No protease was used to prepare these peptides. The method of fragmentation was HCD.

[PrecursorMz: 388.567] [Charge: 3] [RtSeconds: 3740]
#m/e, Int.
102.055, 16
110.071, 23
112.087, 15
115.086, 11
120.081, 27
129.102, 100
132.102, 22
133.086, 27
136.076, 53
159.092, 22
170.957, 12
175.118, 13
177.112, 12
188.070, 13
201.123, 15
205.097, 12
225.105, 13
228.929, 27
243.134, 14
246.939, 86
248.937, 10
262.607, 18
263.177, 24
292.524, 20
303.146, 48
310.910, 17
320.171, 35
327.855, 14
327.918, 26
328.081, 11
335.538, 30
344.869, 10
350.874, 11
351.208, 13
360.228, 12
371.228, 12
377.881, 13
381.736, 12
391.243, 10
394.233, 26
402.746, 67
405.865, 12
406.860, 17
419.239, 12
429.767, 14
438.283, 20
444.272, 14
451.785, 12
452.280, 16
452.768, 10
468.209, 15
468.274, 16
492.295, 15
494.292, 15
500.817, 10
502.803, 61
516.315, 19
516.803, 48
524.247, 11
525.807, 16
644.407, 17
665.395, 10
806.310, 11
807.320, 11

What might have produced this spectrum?
YRVTKRVEL
Match probability: 0.99

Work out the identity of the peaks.
- immonium E, 102.06
- immonium R-NH3, 112.09
- y1, 132.10
- immonium Y, 136.08
- y2-H2O, 243.13
- b2-NH3, 303.15
- b2, 320.17
- a3, 391.24
- b6-NH3^2, 394.23
- b6^2, 402.75
- b3, 419.24
- b7^2, 452.28
- y8-NH3^2, 492.30
- y8^2, 500.82
- y4, 516.32
- b8^2, 516.80
- y5, 644.41

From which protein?
Synergin gamma (SYNRG, Q9UMZ2), residues 1178 to 1186.